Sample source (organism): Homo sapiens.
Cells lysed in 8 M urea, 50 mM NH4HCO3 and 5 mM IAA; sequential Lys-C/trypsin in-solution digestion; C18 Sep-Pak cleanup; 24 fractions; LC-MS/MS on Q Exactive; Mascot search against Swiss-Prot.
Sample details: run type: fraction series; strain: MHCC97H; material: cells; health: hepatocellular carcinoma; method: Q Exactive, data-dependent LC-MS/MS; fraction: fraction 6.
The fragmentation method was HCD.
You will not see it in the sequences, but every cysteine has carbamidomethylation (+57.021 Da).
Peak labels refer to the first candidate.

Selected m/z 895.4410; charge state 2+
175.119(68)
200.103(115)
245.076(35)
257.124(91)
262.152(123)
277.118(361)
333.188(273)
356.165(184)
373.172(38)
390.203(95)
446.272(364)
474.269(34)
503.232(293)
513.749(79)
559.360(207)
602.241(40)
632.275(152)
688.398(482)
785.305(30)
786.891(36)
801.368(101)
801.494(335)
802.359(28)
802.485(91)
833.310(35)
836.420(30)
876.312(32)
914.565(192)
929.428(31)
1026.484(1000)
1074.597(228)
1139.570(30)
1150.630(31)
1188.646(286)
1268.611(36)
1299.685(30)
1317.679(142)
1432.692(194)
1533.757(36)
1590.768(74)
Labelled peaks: 175.119 -> y1; 200.103 -> b2; 245.076 -> int. DE; 257.124 -> b3; 262.152 -> y2; 333.188 -> y3; 373.172 -> int. VGTD; 446.272 -> y4; 559.360 -> y5; 602.241 -> b6; 688.398 -> y6; 786.891 -> y14-H2O++; 836.420 -> y15-H2O++; 876.312 -> b8; 914.565 -> y8; 1074.597 -> y9; 1188.646 -> y10; 1299.685 -> y11-H2O; 1317.679 -> y11; 1533.757 -> y13; 1590.768 -> y14
Candidate peptides:
1. (carb)-GVGTDENCLIEILASR, 99%
Elemental formula: C73H124N22O28S
Share of listed intensity explained: 48%
Bond coverage: 12 of 15
Precursor neutral mass: 1788.867 Da
Residues the ladder does not order: G1-V2, T4-D5
Probably co-isolated: CVIFEIPGAPDDEAVR, charge 2, m/z 894.44; its peaks: 474.269 -> y4; 801.368 -> y7; 929.428 -> y9; 1026.484 -> y10; 1139.570 -> y11; 1268.611 -> y12